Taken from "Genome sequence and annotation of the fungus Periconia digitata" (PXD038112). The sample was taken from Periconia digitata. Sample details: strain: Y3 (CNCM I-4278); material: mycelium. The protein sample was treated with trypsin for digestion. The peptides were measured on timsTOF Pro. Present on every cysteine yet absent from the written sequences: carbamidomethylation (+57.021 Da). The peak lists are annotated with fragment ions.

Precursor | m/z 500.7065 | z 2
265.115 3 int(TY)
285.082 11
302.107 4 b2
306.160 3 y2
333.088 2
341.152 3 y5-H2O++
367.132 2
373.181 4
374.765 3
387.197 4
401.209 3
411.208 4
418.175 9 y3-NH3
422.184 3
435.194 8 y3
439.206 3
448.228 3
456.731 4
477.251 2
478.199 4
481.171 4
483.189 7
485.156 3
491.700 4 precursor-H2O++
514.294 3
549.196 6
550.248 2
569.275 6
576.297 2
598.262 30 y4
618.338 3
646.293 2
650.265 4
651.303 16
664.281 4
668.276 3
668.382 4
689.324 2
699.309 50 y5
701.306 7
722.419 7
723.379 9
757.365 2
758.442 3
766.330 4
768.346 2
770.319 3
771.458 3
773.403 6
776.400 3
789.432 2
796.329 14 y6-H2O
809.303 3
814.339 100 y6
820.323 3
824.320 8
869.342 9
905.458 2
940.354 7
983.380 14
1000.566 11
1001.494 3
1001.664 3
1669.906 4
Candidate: WDTYEMR
Assignment confidence: 99%
Modifications: none; Elemental formula: C44H61N11O14S; Theoretical neutral mass: 999.4120 Da; Precursor error: -13.6 ppm; Matched intensity: 49%; Backbone bonds with an ion: 5 of 6; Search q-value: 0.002; Protein match: Small ribosomal subunit protein uS10 domain-containing protein (PDIGIT_LOCUS12063, A0A9W4UQG5); Position in protein: 76-82; Protein's organism: Periconia digitata; Neutral mass: 999.398 Da